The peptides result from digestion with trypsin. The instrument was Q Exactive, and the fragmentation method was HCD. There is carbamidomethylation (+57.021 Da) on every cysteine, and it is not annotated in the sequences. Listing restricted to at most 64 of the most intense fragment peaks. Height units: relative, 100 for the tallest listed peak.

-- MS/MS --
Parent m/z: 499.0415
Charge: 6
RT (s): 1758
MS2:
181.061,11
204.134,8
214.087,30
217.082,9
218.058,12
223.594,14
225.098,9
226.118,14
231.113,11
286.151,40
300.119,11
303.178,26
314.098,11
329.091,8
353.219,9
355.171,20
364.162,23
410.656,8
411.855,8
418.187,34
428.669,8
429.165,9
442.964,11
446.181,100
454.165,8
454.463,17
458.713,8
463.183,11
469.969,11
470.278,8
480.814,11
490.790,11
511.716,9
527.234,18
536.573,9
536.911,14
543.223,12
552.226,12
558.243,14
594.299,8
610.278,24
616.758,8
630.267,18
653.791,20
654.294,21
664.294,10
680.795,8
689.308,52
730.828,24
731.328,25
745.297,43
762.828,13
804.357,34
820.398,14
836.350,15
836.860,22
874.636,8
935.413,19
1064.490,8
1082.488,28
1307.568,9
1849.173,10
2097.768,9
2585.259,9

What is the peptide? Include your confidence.
RECPSDECGAGVFM(ox)ASHFDRHYCGK
Estimated probability: 99%

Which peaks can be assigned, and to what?
b3 446.181
y11++ 689.308
b6 745.297
b2 286.151
a3 418.187
y8 1082.488
y12-CH4SO++ M+1 731.328
y9++ 610.278
y12-CH4SO++ 730.828
y3 364.162
y10++ M+1 654.294
y10++ 653.791
y7 935.413
y4 527.234
b5 630.267
y13++ 836.350
b3++ 223.594
y6 820.398
y12++ 762.828
int(CG) 218.058
int(PSD) 300.119
y5 664.294
b7-NH3++ 429.165
int(SH) 225.098
y2 204.134
b7-H2O++ 428.669
y8-H2O 1064.490
y11-NH3++ 680.795

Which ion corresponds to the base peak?
Identity of m/z 446.181: b3 - the first 3 residues (REC), charge 1+.

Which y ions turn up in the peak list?
y2, y3, y4, y5, y6, y7, y8, y9, y10, y11, y12 and y13.